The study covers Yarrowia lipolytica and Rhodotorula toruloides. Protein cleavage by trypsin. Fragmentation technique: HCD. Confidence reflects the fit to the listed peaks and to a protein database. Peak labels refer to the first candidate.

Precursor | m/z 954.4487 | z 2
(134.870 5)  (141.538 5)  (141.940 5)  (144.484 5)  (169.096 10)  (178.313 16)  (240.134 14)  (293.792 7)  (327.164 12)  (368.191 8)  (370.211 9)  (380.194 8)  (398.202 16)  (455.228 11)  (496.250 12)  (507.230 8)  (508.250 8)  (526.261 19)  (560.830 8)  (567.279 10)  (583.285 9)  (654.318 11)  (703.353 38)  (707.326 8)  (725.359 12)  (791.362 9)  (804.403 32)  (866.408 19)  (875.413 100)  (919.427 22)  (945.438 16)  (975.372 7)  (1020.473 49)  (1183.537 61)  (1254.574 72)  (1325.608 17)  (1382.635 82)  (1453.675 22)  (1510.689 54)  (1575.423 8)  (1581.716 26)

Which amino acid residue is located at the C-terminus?
It is arginine (R).

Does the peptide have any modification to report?
None.

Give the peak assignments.
m/z 875.413: y18++
m/z 1382.635: y13+
m/z 1254.574: y11+
m/z 1183.537: y10+
m/z 1510.689: y15+
m/z 1020.473: y9+
m/z 703.353: y6+
m/z 804.403: y7+
m/z 1581.716: y16+
m/z 919.427: y8+
m/z 1453.675: y14+
m/z 866.408: y18-H2O++
m/z 526.261: b7+
m/z 1325.608: y12+
m/z 945.438: precursor-H2O++
m/z 398.202: b5+
m/z 240.134: int. PAA
m/z 725.359: b10+
m/z 327.164: b4+
m/z 455.228: b6+
m/z 654.318: b9+
m/z 169.096: int. PA
m/z 583.285: b8+
m/z 791.362: y16++
m/z 380.194: b5-H2O+
m/z 368.191: int. PAAGA
m/z 508.250: b7-H2O+
m/z 507.230: y4+

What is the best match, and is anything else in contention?
ASPAAGAGAAYTDTPVSNMR, firm

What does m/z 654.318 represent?
m/z 654.318 represents b9+, namely the first 9 residues (ASPAAGAGA), charge 1+.